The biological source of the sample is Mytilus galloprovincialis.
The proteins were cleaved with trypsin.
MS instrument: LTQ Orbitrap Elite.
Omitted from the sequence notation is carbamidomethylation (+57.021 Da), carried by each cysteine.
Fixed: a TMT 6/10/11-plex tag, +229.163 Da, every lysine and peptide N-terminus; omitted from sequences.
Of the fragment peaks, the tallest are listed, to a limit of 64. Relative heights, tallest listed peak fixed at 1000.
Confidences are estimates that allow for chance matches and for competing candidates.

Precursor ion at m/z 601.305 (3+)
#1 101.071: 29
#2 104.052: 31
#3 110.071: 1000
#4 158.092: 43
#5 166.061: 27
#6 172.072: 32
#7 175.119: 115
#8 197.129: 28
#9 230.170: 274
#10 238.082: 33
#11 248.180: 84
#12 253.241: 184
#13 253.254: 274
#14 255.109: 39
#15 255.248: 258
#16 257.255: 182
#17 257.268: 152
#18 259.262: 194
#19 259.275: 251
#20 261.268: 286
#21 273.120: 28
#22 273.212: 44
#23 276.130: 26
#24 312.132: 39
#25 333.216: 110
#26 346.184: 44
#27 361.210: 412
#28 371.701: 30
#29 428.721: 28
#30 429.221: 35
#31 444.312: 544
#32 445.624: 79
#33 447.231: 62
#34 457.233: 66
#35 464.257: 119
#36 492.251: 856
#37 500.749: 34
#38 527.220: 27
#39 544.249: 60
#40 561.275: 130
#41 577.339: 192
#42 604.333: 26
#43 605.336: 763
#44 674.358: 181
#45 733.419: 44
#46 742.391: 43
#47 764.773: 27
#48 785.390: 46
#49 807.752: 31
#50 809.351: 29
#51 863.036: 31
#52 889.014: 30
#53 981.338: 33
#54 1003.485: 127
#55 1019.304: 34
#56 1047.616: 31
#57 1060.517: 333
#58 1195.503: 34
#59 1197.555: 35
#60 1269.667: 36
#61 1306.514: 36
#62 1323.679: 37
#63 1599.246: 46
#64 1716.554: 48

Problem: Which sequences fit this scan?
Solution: MMLHGGGSQLNTGNR
P(correct): 99%
Runners-up: none close

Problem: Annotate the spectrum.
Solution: y1 at 175.119; y3 at 346.184; y4 at 447.231; y5 at 561.275; y6 at 674.358; y10 at 1003.485; y11 at 1060.517; b1 at 361.210; b2 at 492.251; b3 at 605.336; b4 at 742.391; b4++ at 371.701; b6++ at 428.721; b7++ at 457.233; b8++ at 500.749; y1-NH3 at 158.092; y4-H2O at 429.221; y5-NH3 at 544.249; y7-NH3 at 785.390; a1 at 333.216; a2 at 464.257; a3 at 577.339; internal GN at 172.072; internal GSQ-H2O at 255.109; internal GSQ at 273.120; Imm-Q at 101.071; Imm-M at 104.052; Imm-H at 110.071; intact tag at 230.170

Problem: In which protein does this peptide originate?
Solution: Carnitine O-acetyltransferase (MGAL_10B042112, A0A8B6D1E7), residues 144 to 158; number of other genes with the same peptide: 1.